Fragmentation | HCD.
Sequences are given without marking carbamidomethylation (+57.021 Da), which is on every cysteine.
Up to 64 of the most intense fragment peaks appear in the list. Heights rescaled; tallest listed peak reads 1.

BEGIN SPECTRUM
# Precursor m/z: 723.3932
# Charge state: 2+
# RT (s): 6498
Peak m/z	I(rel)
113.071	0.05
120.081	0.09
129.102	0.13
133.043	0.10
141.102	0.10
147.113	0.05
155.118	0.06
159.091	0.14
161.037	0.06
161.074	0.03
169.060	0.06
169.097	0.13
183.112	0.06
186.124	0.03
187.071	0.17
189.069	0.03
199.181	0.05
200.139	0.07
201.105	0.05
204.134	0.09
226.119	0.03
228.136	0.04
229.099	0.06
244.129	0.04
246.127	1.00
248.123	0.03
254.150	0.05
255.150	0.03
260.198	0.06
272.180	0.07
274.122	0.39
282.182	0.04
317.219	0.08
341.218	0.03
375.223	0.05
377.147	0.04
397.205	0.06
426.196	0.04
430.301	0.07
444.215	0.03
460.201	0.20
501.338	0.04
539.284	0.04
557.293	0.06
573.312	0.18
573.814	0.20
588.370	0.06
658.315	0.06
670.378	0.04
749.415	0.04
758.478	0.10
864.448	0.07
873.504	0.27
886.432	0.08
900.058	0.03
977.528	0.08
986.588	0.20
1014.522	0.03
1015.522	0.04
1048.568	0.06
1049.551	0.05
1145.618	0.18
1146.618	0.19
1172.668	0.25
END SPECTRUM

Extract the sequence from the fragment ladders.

The precursor, m/z 723.3932 with charge state 2+, has neutral mass 1444.772 Da.

The y ions, taken from the C-terminus, build up from water plus a proton (19.018):
y1 147.113: +128.095 = K
y2 204.134: +57.021 = G
y3 317.219: +113.085 = L/I
y4 430.301: +113.082 = L/I
y5 501.338: +71.037 = A
y6 588.370: +87.032 = S
y8 758.478: +170.108 = a gap consistent with A + V, or G + L/I
y9 873.504: +115.026 = D
y10 986.588: +113.084 = L/I
y11 1172.668: +186.080 = W
Intact peptide (MH+) less the final y ion: 273.11 = a gap consistent with C(+57.02) + L/I, or S + W

We read the b series from the N-terminus, starting from a proton (1.007):
b2 274.122: +273.115 = a gap consistent with C(+57.02) + L/I, or S + W
b3 460.201: +186.079 = W

These singly charged ions give only part of the sequence: {273.115}WLD{170.108}SALLGK. L stands for leucine or isoleucine, which have the same mass.

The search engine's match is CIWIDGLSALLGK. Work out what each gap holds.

- C(cam)I: calculated 273.115, observed 273.115
- GL: calculated 170.106, observed 170.108
The whole peptide comes to 1444.775 Da, against 1444.772 measured.

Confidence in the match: near certain
Fragment matches: y1 = 147.113 | y2 = 204.134 | y3 = 317.219 | y4 = 430.301 | y5 = 501.338 | y6 = 588.370 | y8 = 758.478 | y9 = 873.504 | y10 = 986.588 | y11 = 1172.668 | b2 = 274.122 | b3 = 460.201 | y1-H2O = 129.102 | y2-H2O = 186.124 | a1 = 133.043 | a2 = 246.127 | W immonium = 159.091